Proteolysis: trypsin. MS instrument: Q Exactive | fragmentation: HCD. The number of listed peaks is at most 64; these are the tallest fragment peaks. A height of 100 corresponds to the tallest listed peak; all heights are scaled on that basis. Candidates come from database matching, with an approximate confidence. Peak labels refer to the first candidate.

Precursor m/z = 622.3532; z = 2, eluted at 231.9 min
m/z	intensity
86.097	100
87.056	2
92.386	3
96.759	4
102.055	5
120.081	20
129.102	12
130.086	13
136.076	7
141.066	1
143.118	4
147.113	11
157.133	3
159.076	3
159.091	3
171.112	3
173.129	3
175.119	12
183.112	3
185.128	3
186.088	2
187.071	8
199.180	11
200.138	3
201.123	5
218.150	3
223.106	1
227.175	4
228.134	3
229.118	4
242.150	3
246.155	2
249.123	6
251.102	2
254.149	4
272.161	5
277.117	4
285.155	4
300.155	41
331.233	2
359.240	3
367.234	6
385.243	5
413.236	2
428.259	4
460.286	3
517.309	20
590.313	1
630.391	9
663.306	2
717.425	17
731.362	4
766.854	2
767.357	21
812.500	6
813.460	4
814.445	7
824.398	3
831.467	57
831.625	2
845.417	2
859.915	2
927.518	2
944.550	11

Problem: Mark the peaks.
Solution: 175.119 [y1 +R]; 246.155 [y2 +A]; 359.240 [y3 +I]; 460.286 [y4 +T]; 517.309 [y5 +G]; 630.391 [y6 +L]; 717.425 [y7 +S]; 831.467 [y8 +N]; 944.550 [y9 +I]; 187.071 [b2 +AD]; 300.155 [b3 +L]; 413.236 [b4 +I]; 813.460 [y8-H2O]; 814.445 [y8-NH3]; 927.518 [y9-NH3]; 159.076 [a2]; 272.161 [a3]; 385.243 [a4]; 143.118 [internal LG-CO]; 157.133 [internal IA-CO]; 171.112 [internal LG]; 173.129 [internal SL-CO]; 183.112 [internal SL-H2O]; 185.128 [internal IA]; 199.180 [internal LI-CO]; 200.138 [internal IN-CO]; 201.123 [internal SL]; 227.175 [internal LI]; 228.134 [internal IN]; 229.118 [internal DL]; 86.097 [imm L/I]; 87.056 [imm N]

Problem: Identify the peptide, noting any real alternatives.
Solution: ADLINSLGTIAR [confident, 99%]

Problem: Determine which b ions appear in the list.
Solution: b2, b3 and b4.

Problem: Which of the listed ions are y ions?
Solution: y1, y2, y3, y4, y5, y6, y7, y8 and y9.

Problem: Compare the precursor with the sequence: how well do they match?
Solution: Calculation gives m/z 622.3539, hence an error of -1.1 ppm.

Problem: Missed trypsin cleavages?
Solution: Missed sites: 0.